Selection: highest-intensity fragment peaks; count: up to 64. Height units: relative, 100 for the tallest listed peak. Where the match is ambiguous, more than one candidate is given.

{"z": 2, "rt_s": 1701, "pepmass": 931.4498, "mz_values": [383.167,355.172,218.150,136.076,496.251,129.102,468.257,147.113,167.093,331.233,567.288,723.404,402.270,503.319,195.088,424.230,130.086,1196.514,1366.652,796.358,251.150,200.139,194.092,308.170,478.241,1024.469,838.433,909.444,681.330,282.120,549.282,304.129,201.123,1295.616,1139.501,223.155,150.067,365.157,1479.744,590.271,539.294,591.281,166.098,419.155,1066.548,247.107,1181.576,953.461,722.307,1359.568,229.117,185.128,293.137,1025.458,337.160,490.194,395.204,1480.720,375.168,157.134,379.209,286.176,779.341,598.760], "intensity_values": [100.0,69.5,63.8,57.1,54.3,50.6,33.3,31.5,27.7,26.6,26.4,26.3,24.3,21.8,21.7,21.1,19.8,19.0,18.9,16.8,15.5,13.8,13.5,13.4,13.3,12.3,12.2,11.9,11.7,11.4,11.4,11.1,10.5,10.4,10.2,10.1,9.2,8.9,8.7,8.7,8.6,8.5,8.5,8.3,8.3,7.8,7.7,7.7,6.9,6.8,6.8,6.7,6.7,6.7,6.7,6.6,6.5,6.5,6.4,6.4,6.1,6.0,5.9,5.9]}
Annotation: y1-H2O+ (129.102); y1-NH3+ (130.086); imm(Y) (136.076); y1+ (147.113); internal-LA-CO (157.134); internal-GH-CO (167.093); internal-LA (185.128); internal-GH (195.088); y2-H2O+ (200.139); y2-NH3+ (201.123); y2+ (218.150); internal-HL-CO (223.155); internal-DL (229.117); internal-HL (251.150); internal-SGH (282.120); internal-TAI (286.176); internal-GHL (308.170); y3+ (331.233); a4+ (355.172); b4-H2O+ (365.157); internal-GHLA (379.209); b4+ (383.167); internal-SGHL (395.204); y4+ (402.270); a5+ (468.257); b5-H2O+ (478.241); b5+ (496.251); y5+ (503.319); a6+ (539.294); b6-H2O+ (549.282); b6+ (567.288); y11++ (591.281); b12++ (598.760); b7+ (681.330); b14-NH3++ (722.307); y7+ (723.404); b8-NH3+ (779.341); b8+ (796.358); y8+ (838.433); b9+ (909.444); y9+ (953.461); b10+ (1024.469); y10+ (1066.548); b11+ (1139.501); y11+ (1181.576); b12+ (1196.514); y12+ (1295.616); b13+ (1359.568); y13+ (1366.652); y14+ (1479.744)
Peptide: TSGHLANDLDDGYTAIAK
Confidence in the match: 99%
Precursor error: -0.2 ppm | Matched intensity: 89% | Bonds covered: 14 of 17 | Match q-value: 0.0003 | Precursor neutral mass: 1860.885 Da

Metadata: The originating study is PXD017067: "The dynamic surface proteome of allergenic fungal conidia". Conditions of this sample: organism: Alternaria alternata; material: resting conidia. Digested with trypsin. Instrument used: Q Exactive.